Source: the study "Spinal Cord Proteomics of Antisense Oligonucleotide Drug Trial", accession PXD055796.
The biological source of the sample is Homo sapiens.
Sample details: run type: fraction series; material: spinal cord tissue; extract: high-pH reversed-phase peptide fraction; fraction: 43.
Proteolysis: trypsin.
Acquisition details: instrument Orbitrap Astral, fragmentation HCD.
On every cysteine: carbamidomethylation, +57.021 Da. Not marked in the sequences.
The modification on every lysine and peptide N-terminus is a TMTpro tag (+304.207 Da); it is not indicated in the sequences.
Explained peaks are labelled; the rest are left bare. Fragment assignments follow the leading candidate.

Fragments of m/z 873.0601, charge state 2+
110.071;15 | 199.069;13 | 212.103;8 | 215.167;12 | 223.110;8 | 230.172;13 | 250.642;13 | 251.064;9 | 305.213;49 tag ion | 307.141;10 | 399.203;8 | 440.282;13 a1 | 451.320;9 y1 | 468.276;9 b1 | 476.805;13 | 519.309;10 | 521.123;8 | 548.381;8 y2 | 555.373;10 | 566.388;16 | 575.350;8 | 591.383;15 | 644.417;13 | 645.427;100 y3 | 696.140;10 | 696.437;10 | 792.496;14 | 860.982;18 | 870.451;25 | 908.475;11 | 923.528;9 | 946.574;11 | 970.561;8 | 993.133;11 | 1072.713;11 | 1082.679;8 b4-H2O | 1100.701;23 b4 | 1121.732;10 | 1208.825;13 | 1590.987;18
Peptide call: YLSKPPK [fairly confident]
Modified residues: only the fixed ones | Monoisotopic mass: 1744.1069 Da | Precursor error: -0.7 ppm | Intensity explained: 37% | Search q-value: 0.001 | Protein match: Disco-interacting protein 2 homolog B (DIP2B, Q9P265) | Species: Homo sapiens | Precursor neutral mass: 1744.106 Da